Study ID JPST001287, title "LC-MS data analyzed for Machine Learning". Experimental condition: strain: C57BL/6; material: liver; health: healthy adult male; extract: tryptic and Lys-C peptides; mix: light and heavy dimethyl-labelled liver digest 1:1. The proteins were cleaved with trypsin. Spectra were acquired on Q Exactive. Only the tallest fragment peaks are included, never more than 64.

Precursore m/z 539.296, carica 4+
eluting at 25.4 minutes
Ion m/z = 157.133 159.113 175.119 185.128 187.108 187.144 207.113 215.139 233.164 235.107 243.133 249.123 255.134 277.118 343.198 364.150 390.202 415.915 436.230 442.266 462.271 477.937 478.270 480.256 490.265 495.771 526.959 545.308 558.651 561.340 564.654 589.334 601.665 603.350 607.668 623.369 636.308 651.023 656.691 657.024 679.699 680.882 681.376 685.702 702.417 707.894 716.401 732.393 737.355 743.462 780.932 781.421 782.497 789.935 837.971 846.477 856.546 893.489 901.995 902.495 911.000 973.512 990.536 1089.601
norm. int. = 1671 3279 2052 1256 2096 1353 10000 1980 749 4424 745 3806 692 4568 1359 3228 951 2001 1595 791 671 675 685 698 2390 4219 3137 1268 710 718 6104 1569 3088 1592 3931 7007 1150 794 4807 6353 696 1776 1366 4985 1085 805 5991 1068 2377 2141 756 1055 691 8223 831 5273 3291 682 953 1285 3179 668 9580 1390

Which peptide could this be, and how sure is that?
1. VSFELFADK(me2)VPK(me2)TAENFR, probability 90%

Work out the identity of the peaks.
  159.113 a2
  175.119 y1
  187.108 b2
  207.113 internal SF-CO
  215.139 internal EL-CO
  235.107 internal SF
  243.133 internal EL
  249.123 internal FE-CO
  277.118 internal FE
  343.198 internal ADK(me2)
  364.150 internal SFE
  390.202 internal FEL
  415.915 y10+++
  436.230 y3
  442.266 internal ADK(me2)V
  477.937 y12+++
  478.270 y12+++ isotope
  490.265 internal FADK(me2)
  495.771 y8++
  526.959 y13+++
  545.308 y9++
  564.654 y14+++
  607.668 y15+++
  623.369 y10++
  636.308 y5
  656.691 y16+++
  657.024 y16+++ isotope
  680.882 y11++
  685.702 y17+++
  707.894 y12-NH3++
  716.401 y12++
  737.355 y6
  780.932 y13-H2O++
  781.421 y13-NH3++
  789.935 y13++
  837.971 y14-NH3++
  846.477 y14++
  893.489 y7
  901.995 y15-H2O++
  902.495 y15-H2O++ isotope
  911.000 y15++
  973.512 y8-NH3
  990.536 y8
  1089.601 y9

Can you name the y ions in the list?
y1, y3, y5, y6, y7, y8, y9, y10, y11, y12, y13, y14, y15, y16 and y17.

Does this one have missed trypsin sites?
Zero missed sites.